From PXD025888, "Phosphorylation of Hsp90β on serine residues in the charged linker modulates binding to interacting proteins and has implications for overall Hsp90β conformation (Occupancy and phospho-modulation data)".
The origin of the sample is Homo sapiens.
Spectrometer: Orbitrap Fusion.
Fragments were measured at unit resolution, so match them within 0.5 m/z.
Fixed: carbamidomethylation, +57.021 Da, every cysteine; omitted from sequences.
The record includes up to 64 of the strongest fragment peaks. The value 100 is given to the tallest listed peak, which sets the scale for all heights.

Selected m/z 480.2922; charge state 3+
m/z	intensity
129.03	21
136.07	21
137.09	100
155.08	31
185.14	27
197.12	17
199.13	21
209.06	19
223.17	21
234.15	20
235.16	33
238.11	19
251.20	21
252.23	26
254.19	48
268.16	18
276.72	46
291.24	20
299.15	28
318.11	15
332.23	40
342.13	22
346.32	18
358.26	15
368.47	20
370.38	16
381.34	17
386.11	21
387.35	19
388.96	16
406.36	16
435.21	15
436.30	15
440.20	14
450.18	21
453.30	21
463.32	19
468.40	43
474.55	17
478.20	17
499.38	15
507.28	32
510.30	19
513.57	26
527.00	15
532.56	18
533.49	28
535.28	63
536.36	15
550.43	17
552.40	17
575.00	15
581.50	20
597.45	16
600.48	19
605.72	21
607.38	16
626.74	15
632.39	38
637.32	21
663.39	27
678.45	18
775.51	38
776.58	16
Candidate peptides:
- K(+8)HLLVHAPEDK(+8)K(+8) | 0.98
Formula: C46[13C]18H107N13[15N]6O17
Theoretical neutral mass: 1437.8518 Da
Explained intensity: 23%
Bond coverage: 7 of 11
Taxon: Homo sapiens
Neutral mass: 1437.855 Da
Order not shown by the fragments: K1-L3, L4-H6
Peak assignments: y1-H2O = 137.09 | y1 = 155.08 | y6^3+ = 235.16 | y2 = 291.24 | y3 = 406.36 | precursor-H2O^3+ = 474.55 | y9^2+ = 527.00 | y4 = 535.28 | y4 13C = 536.36 | y5 = 632.39